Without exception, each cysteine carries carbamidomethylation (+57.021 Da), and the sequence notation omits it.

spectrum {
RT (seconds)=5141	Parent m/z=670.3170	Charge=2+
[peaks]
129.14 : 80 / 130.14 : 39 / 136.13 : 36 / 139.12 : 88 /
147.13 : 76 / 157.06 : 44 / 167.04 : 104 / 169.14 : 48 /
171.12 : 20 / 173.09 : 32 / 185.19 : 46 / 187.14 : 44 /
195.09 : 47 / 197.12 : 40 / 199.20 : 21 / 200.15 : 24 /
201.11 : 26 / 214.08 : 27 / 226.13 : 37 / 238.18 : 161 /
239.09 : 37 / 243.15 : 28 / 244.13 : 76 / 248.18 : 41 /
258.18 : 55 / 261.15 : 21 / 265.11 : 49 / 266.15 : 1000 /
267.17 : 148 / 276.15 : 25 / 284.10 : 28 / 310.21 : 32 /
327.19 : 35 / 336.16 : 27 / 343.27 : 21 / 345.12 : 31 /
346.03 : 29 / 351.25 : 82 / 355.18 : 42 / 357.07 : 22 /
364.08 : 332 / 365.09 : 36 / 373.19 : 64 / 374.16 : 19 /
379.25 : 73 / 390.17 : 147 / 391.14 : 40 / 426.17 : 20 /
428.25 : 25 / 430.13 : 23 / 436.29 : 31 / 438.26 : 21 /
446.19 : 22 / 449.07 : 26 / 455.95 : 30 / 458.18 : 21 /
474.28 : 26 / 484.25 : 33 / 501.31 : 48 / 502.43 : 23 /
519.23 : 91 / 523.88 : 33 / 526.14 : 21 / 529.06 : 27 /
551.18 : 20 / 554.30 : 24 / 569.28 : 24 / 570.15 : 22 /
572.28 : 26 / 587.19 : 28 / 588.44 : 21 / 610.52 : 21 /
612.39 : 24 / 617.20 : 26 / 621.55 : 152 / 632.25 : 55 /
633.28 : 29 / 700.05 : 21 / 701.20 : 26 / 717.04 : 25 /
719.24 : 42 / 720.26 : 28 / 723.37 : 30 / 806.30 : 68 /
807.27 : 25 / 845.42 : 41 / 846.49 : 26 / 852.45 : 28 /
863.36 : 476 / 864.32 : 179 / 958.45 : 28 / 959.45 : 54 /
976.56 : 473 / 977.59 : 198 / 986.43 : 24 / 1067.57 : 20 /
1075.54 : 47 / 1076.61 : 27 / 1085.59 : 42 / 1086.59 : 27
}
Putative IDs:
1) S[Phospho]PVIGSSLENEK: secure, 99%
Elemental formula: C53H91N14O24P
Calculated mass: 1338.6068 Da
Share of listed intensity explained: 65%
Bond coverage: 9 of 11
Organism: Saccharomyces cerevisiae
Observed mass: 1338.619 Da
Order not shown by the fragments: S1-P2
Annotated peaks:
- 266.15: b3-H3PO4
- 863.36: y8
- 976.56: y9
- 364.08: b3
- 977.59: y9+i
- 864.32: y8+i
- 621.55: prec-H3PO4^2
- 390.17: y3
- 167.04: b2-H3PO4
- 519.23: y4
- 351.25: y6-H2O^2
- 129.14: y1-H2O
- 147.13: y1
- 379.25: b4-H3PO4
- 806.30: y7
- 373.19: y3-NH3
- 632.25: y5
- 959.45: y9-NH3
- 265.11: b2
- 1075.54: y10
- 845.42: y8-H2O
- 391.14: y3+i
- 365.09: b3+i
- 436.29: b5-H3PO4
- 723.37: b8-H3PO4
- 633.28: y5+i
- 958.45: y9-H2O
- 852.45: b9-H3PO4
- 336.16: a3
- 1076.61: y10+i
- 846.49: y8-H2O+i
- 276.15: y2
- 807.27: y7+i
- 374.16: y3-NH3+i

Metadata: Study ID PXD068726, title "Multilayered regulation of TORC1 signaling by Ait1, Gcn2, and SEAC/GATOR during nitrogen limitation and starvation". The origin of the sample is Saccharomyces cerevisiae. Proteolysis: trypsin. Instrument = Orbitrap Fusion Lumos. Expect fragment mass errors of up to 0.5 m/z.